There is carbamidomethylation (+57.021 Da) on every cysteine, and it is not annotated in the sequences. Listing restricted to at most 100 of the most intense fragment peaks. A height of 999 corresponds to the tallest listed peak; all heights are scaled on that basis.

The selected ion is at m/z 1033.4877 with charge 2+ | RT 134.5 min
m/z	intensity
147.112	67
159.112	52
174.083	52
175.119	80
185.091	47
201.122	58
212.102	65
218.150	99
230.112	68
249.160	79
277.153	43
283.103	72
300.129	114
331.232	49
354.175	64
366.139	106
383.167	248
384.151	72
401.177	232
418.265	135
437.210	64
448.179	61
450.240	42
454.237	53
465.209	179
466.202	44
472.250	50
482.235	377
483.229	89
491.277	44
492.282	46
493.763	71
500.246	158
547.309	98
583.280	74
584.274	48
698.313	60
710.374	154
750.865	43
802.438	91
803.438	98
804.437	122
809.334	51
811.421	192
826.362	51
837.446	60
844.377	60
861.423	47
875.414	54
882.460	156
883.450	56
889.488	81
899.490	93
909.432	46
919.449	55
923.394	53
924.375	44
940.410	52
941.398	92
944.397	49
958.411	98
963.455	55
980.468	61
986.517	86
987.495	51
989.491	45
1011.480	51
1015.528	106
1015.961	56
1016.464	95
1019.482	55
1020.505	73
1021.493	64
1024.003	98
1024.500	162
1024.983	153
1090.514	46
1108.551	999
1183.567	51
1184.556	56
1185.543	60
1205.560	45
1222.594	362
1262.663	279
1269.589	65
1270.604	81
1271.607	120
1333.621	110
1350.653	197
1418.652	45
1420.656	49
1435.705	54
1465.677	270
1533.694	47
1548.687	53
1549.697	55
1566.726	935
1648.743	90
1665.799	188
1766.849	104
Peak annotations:
y1	147.112
y2-NH3	201.122
internal NP	212.102
y2	218.150
internal QT	230.112
b3-NH3	283.103
b3	300.129
y3	331.232
b4-H2O	383.167
b4-NH3	384.151
b4	401.177
y4	418.265
a5	472.250
b5-H2O	482.235
b5	500.246
y5	547.309
b6-H2O	583.280
b6-NH3	584.274
b7-H2O	698.313
y6	710.374
y7	811.421
b8-H2O	826.362
b8	844.377
y16-NH3^2	875.414
y8	882.460
b9-H2O	940.410
b9-NH3	941.398
b9	958.411
parent-NH3^2	1024.983
y10	1108.551
y11-NH3	1205.560
y11	1222.594
y12-NH3	1333.621
y12	1350.653
y13	1465.677
y14-NH3	1549.697
y14	1566.726
y15	1665.799
y16	1766.849
Shortlist:
1. GNQTVTDQNPEATYESLAK 0.99
Formula: C86H136N24O35
Calculated mass: 2064.9600 Da
Precursor error: +0.4 ppm
Intensity explained: 60%
Precursor neutral mass: 2064.961 Da

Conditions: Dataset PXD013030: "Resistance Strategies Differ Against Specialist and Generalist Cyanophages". Recorded for this sample: organism: Synechococcus; treatment: uninfected. The protease here was trypsin. Fragment spectra were generated by HCD and measured on Q Exactive.